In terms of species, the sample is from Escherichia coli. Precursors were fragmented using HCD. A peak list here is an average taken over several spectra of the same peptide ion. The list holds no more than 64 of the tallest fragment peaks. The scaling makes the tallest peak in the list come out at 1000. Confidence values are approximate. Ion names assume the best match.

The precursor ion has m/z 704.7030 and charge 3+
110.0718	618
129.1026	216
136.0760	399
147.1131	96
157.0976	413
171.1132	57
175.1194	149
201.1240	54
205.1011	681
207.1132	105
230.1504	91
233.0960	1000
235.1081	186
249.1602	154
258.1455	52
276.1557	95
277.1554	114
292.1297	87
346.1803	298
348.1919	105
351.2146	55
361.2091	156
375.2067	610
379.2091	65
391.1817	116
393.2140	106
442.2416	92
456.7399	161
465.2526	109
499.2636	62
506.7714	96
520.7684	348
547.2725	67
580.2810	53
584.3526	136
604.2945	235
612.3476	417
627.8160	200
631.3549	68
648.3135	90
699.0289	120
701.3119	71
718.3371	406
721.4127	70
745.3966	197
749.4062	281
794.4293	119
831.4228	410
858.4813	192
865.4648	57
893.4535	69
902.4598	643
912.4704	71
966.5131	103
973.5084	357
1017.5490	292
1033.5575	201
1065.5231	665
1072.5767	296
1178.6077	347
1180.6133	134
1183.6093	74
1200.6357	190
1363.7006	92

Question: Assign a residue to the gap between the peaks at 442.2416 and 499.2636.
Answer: The gap is 57.0220, which matches glycine (G), residue mass 57.0215.

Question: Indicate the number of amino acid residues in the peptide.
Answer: 18 amino acid residues.

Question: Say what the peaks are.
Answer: 175.1194 is y1 +R; 631.3549 is y5; 745.3966 is y6 +N; 858.4813 is y7 +I; 973.5084 is y8 +D; 1072.5767 is y9 +V; 1200.6357 is y10 +Q; 1363.7006 is y11 +Y; 893.4535 is y15^2+; 442.2416 is b4; 499.2636 is b5 +G; 612.3476 is b6 +I; 749.4062 is b7 +H; 375.2067 is b7^2+; 912.4704 is b8 +Y; 456.7399 is b8^2+; 520.7684 is b9^2+ +Q; 627.8160 is b11^2+ +VD; 1183.6093 is y10-NH3; 584.3526 is a6; 721.4127 is a7; 699.0289 is prec-NH3^3+; 110.0718 is imm(H); 136.0760 is imm(Y)

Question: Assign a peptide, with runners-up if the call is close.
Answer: ARVDGIHYQVDINNLTQR
Posterior probability: 99%

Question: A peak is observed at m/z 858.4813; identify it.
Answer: The peak at m/z 858.4813 is y7: the last 7 residues (INNLTQR), charge 1+.

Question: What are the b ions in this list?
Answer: b4, b5, b6, b7, b8, b9 and b11.

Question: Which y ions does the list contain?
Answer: y1, y5, y6, y7, y8, y9, y10, y11 and y15.